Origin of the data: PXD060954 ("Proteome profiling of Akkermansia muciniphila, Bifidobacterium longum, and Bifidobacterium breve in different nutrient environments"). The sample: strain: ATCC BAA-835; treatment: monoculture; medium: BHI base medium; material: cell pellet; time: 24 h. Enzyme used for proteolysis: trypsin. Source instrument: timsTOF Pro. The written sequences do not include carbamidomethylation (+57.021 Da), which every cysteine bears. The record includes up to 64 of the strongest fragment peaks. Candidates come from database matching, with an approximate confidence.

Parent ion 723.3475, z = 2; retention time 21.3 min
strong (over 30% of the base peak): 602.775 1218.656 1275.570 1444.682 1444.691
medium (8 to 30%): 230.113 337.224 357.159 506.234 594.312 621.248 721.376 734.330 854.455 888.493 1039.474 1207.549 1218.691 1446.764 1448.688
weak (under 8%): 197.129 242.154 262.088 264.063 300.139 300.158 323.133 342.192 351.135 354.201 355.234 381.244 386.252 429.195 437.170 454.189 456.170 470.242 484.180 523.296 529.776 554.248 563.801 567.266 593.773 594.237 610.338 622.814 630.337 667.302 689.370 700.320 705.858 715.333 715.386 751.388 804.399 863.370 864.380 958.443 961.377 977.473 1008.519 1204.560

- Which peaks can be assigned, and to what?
  - 602.78: y10++
- 1275.57: y11
- 734.33: y6
- 621.25: y5
- 357.16: int GAPM
- 593.77: y10-H2O++
- 470.24: b5
- 1204.56: y10
- 484.18: y4
- 863.37: y7
- 864.38: y7 iso1
- 242.15: b3
- 300.14: int APM
- 958.44: y8-H2O
- 554.25: y9++

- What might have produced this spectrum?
  LGAPMIELHTGCF, probability 0.99

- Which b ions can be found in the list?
  b3 and b5.

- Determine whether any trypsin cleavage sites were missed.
  Missed cleavages: none.

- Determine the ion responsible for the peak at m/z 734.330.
  Ion: y6. m/z: 734.330. Corresponds to the last 6 residues (LHTGCF), charge 1+.

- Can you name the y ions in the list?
  y4, y5, y6, y7, y9, y10 and y11.